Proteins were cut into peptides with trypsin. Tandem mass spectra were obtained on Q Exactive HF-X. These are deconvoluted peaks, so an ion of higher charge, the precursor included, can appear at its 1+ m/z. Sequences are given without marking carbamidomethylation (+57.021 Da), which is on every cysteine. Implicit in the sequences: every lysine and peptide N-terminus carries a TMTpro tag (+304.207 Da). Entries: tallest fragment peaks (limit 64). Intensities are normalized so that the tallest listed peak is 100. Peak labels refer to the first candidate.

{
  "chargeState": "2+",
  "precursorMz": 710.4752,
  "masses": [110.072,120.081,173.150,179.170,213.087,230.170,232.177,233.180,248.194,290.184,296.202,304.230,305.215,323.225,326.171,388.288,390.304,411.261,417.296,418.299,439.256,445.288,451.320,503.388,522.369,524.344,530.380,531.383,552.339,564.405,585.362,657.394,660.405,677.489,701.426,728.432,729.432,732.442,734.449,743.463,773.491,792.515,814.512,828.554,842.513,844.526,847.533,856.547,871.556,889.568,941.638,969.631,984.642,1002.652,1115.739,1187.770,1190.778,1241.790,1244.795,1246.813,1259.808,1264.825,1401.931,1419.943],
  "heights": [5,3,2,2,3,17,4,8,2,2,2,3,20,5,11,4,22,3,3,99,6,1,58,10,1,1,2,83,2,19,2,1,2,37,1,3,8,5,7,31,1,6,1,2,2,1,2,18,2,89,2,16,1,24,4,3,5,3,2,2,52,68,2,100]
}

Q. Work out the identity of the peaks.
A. 451.320 = y1 +K, 564.405 = y2 +I, 677.489 = y3 +L, 792.515 = y4 +D, 889.568 = y5 +P, 445.288 = y5²⁺, 1002.652 = y6 +L, 418.299 = b1 +L, 531.383 = b2 +L, 743.463 = b4 +PD, 856.547 = b5 +L, 969.631 = b6 +I, 871.556 = y5-H2O, 984.642 = y6-H2O, 390.304 = a1, 503.388 = a2, 828.554 = a5, 941.638 = a6, 1419.943 = precursor, 213.087 = int. PD, 326.171 = int. LPD, 439.256 = int. LPDL, 305.215 = whole tag

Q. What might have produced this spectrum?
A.
#1 LLPDLIK, 0.99

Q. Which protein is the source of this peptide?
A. glutamine--fructose-6-phosphate transaminase (isomerizing) (LOC103048339, A0A9F2R8W1), residues 504 to 510.

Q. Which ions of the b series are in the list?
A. b1, b2, b4, b5 and b6.

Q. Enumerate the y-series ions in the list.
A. y1, y2, y3, y4, y5 and y6.

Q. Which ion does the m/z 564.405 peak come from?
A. That peak, m/z 564.405, is y2: the last 2 residues (IK), charge 1+.